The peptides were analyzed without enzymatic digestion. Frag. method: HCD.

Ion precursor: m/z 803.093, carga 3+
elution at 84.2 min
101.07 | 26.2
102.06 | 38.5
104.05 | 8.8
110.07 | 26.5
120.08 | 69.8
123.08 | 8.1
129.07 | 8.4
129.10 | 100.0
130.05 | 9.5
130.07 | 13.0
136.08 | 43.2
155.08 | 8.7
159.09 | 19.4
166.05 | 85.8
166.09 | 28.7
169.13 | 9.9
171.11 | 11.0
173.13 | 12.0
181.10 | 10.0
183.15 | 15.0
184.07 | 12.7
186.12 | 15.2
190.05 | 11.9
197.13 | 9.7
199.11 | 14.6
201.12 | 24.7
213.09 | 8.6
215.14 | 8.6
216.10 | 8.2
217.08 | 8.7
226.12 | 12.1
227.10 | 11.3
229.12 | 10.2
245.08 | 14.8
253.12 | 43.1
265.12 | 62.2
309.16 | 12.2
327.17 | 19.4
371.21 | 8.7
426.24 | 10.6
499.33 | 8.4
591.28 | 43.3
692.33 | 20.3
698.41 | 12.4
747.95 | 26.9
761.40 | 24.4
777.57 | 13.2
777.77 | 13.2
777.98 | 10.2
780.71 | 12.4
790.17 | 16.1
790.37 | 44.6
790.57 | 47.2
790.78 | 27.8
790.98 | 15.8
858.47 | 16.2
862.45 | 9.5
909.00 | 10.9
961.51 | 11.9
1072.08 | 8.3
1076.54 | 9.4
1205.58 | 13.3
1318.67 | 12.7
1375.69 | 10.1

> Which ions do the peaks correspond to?
imm(Q): 101.07
imm(E): 102.06
imm(M): 104.05
imm(Y): 136.08
y1: 166.05
y2-CH4SO: 201.12
y2: 265.12
PTQ-H2O internal: 309.16
PTQ internal: 327.17
b3: 371.21
PTQV internal: 426.24
y5: 591.28
y6: 692.33
b7: 761.40
b16²⁺: 858.47
b8: 862.45
b17²⁺: 909.00
b9: 961.51
b20²⁺: 1072.08
b10: 1076.54
b11: 1205.58
b12: 1318.67
b13: 1375.69

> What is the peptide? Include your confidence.
RVDYAGVTVDELGKVLTPTQVM[+15.9949]
ID confidence: 0.99
Runners-up: -

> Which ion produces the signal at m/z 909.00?
The ion at m/z 909.00 is b17²⁺, corresponding to the first 17 residues (RVDYAGVTVDELGKVLT), charge 2+.